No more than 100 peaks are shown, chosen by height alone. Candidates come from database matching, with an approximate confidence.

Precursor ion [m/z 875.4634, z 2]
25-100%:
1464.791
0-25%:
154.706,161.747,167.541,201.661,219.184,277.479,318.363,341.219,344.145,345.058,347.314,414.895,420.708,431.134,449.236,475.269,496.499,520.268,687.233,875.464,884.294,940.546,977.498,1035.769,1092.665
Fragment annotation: 449.236 y4, 520.268 y5, 940.546 y9, 1464.791 y14, 875.464 prec²⁺
Peptide matches:
1. SPTPPAMQPLPLASQSK, 90%
Molecular formula: C77H128N20O24S
Calculated mass: 1748.9131 Da
Mass error: -0.5 ppm
Intensity explained: 62%
Cleavages seen: 4 of 16
Organism: Mus musculus
Observed mass: 1748.912 Da
Stretches of unproven order: S1-T3, P4-Q8, P9-L12, S14-K17

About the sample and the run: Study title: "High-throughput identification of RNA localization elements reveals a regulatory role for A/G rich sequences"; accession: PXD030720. The sample originates from Mus musculus. Experimental condition: material: RNA pull-down eluate from differentiated neuronal cell lysate; extract: desthiobiotinylated RNA affinity purification. The peptides result from digestion with trypsin. MS instrument: Q Exactive HF. The software merged each recognised isotope cluster into one peak at charge 1.